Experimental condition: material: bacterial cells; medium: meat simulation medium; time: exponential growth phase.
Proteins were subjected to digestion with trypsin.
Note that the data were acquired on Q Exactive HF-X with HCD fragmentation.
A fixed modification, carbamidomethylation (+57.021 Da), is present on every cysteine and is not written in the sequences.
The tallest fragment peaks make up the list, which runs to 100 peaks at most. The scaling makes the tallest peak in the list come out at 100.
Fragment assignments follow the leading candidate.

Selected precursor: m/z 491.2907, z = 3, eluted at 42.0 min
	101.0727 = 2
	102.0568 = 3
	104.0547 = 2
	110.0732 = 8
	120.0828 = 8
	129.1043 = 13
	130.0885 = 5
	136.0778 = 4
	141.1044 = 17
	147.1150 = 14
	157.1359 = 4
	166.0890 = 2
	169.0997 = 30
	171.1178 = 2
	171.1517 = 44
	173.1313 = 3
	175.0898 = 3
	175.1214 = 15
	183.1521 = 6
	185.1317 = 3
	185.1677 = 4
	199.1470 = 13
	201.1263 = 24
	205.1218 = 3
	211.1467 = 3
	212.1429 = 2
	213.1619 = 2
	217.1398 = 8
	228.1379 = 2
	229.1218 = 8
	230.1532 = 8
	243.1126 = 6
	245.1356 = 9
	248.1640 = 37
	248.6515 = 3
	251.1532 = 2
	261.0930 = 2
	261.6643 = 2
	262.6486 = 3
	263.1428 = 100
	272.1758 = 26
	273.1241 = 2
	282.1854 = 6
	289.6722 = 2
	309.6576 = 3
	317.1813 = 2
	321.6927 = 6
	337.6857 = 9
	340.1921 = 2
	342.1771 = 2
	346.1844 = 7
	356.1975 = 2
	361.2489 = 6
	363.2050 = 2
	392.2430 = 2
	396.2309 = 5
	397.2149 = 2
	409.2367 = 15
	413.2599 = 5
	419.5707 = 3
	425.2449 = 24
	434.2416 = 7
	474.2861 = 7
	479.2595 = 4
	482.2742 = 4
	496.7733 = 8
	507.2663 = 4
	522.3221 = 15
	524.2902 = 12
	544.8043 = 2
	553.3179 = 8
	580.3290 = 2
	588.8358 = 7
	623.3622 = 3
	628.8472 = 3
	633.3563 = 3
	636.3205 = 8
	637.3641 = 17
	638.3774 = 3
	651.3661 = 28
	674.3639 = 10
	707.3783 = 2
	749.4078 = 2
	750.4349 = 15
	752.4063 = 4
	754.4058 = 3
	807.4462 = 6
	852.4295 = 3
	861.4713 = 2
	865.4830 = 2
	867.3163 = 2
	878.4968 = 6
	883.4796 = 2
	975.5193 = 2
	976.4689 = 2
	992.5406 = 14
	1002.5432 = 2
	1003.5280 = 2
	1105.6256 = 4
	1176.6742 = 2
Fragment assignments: 101.0727 immonium Q; 102.0568 immonium E; 110.0732 immonium H; 171.1517 a2; 175.1214 y1; 199.1470 b2; 205.1218 y3^2; 261.6643 y4^2; 272.1758 y2; 282.1854 PAI internal; 317.1813 y5-H2O^2; 356.1975 INQ internal; 396.2309 PAIN internal; 409.2367 y3; 425.2449 y11^3; 496.7733 y8^2; 522.3221 y4; 524.2902 PAINQ internal; 544.8043 y9-NH3^2; 553.3179 y9^2; 588.8358 y10^2; 623.3622 PAINQV internal; 628.8472 y11-NH3^2; 633.3563 y5-H2O; 637.3641 y11^2; 651.3661 y5; 750.4349 y6; 861.4713 y7-NH3; 878.4968 y7; 975.5193 y8-NH3; 992.5406 y8; 1105.6256 y9; 1176.6742 y10
Possible peptides:
#1 VVPAINQVELHPR (very strong, 99%)
Elemental formula: C66H110N20O18 | Monoisotopic mass: 1470.8307 Da | Error: +13.3 ppm | Explained intensity: 41% | Cleavages seen: 11 of 12 | Protein's organism: Brochothrix thermosphacta | Stretches of unproven order: none